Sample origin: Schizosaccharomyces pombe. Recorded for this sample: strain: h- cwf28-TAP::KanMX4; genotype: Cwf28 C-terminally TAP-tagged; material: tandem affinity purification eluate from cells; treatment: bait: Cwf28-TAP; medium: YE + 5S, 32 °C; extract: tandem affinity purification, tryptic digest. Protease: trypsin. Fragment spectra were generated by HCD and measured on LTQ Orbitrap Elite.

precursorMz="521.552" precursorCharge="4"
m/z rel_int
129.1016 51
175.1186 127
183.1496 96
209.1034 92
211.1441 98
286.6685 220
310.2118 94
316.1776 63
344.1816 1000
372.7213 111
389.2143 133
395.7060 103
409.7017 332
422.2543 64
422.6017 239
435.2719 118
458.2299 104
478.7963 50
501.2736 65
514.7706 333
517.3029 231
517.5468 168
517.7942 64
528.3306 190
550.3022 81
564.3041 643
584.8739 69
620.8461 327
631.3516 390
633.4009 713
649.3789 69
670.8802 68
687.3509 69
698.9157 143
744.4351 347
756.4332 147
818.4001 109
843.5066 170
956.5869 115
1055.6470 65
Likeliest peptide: HAILHDMPIVLVLNKVDR
Conf.: 0.99
Modified residues: none
Share of listed intensity explained: 92%
Protein: Pre-mRNA-splicing factor cwf10 (cwf10, O94316)
Residues: 257-274
Measured neutral mass: 2082.179 Da
Order taken from the database: V16-D17
Matched peaks: 175.1186 (y1) | 389.2143 (y3) | 517.3029 (y4) | 631.3516 (y5) | 316.1776 (y5++) | 744.4351 (y6) | 372.7213 (y6++) | 843.5066 (y7) | 422.2543 (y7++) | 956.5869 (y8) | 478.7963 (y8++) | 1055.6470 (y9) | 528.3306 (y9++) | 584.8739 (y10++) | 633.4009 (y11++) | 422.6017 (y11+++) | 698.9157 (y12++) | 756.4332 (y13++) | 649.3789 (y17+++) | 209.1034 (b2) | 435.2719 (b4) | 286.6685 (b5++) | 687.3509 (b6) | 344.1816 (b6++) | 818.4001 (b7) | 409.7017 (b7++) | 458.2299 (b8++) | 514.7706 (b9++) | 564.3041 (b10++) | 620.8461 (b11++) | 183.1496 (int PI-CO) | 211.1441 (int PI) | 310.2118 (int PIV)